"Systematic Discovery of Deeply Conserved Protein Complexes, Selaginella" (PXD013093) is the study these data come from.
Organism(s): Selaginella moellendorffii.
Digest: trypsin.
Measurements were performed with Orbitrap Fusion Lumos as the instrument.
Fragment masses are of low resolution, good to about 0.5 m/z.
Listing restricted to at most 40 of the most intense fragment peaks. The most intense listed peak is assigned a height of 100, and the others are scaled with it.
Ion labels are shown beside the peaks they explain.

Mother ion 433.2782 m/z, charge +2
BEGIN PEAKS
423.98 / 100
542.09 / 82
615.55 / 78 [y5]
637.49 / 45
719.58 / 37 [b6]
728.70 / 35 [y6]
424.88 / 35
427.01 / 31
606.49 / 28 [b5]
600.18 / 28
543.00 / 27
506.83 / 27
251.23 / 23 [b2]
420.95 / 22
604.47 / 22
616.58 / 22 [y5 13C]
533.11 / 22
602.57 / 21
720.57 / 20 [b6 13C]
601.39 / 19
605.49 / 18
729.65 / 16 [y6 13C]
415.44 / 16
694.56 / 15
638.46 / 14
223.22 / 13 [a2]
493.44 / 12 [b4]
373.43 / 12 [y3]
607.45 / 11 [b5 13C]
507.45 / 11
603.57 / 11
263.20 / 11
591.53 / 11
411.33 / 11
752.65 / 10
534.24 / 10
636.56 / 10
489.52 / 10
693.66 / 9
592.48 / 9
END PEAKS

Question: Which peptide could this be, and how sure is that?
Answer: HLLELLK (98%)